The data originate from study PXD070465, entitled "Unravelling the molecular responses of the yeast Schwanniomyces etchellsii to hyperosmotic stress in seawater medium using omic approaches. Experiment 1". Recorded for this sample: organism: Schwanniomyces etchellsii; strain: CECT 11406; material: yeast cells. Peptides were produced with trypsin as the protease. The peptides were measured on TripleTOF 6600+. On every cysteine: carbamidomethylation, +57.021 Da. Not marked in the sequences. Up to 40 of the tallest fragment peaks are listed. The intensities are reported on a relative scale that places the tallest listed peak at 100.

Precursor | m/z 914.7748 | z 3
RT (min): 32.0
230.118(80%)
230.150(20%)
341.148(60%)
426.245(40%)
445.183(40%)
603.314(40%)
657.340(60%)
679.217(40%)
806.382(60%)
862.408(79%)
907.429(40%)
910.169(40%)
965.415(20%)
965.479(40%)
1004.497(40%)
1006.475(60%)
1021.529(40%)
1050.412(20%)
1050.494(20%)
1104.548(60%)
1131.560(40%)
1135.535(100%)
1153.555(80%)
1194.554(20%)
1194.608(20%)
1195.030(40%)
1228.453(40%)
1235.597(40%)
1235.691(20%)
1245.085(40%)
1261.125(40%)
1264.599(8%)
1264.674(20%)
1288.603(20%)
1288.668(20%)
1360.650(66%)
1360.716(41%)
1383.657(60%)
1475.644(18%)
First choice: TQFFDKHLSMFPQDLTYGFYTR (90%)
PTMs: none; Chemical formula: C129H180N30O35S; Precursor mass error: +2.8 ppm; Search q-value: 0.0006; Neutral mass: 2741.303 Da
Identified fragments: 806.382 = y6; 907.429 = y7 +T; 1135.535 = y9 +DL; 1360.650 = y11 +PQ; 230.118 = b2 +TQ; 1104.548 = b9; 1235.597 = b10 +M; 1050.494 = b17++; 341.148 = internal PQD